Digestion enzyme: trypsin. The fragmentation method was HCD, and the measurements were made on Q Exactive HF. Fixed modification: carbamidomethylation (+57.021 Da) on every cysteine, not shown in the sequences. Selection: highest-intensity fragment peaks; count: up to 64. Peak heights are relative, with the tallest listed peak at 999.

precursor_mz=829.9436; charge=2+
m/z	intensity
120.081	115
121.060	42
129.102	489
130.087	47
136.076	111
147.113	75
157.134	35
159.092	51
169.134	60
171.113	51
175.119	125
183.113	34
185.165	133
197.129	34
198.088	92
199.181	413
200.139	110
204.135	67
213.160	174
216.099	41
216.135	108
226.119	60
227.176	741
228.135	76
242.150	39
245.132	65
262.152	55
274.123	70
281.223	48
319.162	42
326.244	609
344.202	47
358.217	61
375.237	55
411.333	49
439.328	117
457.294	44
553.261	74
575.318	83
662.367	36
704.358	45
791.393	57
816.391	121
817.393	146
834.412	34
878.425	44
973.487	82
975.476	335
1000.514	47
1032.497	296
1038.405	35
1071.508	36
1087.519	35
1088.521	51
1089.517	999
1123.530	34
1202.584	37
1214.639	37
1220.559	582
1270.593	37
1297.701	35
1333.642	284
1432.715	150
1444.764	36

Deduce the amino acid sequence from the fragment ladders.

In neutral form, the 2+ precursor at m/z 829.9436 has a mass of 1657.873 Da.

y ions read from the C-terminal end; the starting point is water plus a proton (19.018):
y1 175.119: +156.101 = R
y2 262.152: +87.033 = S
y3 375.237: +113.085 = L/I
y5 575.318: +200.081 = a gap that fits A + E (order open)
y6 704.358: +129.040 = E
y7 791.393: +87.035 = S
y8 878.425: +87.032 = S
y9 975.476: +97.051 = P
y10 1032.497: +57.021 = G
y11 1089.517: +57.020 = G
y12 1220.559: +131.042 = M
y13 1333.642: +113.083 = L/I
y14 1432.715: +99.073 = V
From the end of the y ladder to the whole peptide (MH+): 226.16 = tentatively L/I + L/I

b series, reading in from the N-terminus, initial value a proton (1.007):
b2 227.176: +226.169 = tentatively L/I + L/I
b3 326.244: +99.068 = V
b4 439.328: +113.084 = L/I

From these steps alone: [226.169 Da]VLMGGPSSE[200.081 Da]LSR. Read L as L or I.

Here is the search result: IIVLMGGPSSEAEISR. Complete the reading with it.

226.169: II, 226.168 by calculation
200.081: AE, 200.080 by calculation
Whole peptide: calculated 1657.871 Da, measured 1657.873.

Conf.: very high
Ion assignments: {"y1": 175.119, "internal-IV-CO": 185.165, "a2": 199.181, "internal-IV": 213.160, "b2": 227.176, "internal-LM": 245.132, "y2": 262.152, "b3": 326.244, "internal-VLM": 344.202, "y3": 375.237, "a4": 411.333, "b4": 439.328, "y5": 575.318, "y6": 704.358, "y7": 791.393, "y8": 878.425, "y9": 975.476, "y10": 1032.497, "y11-H2O": 1071.508, "y11": 1089.517, "y12": 1220.559, "y13": 1333.642, "y14": 1432.715}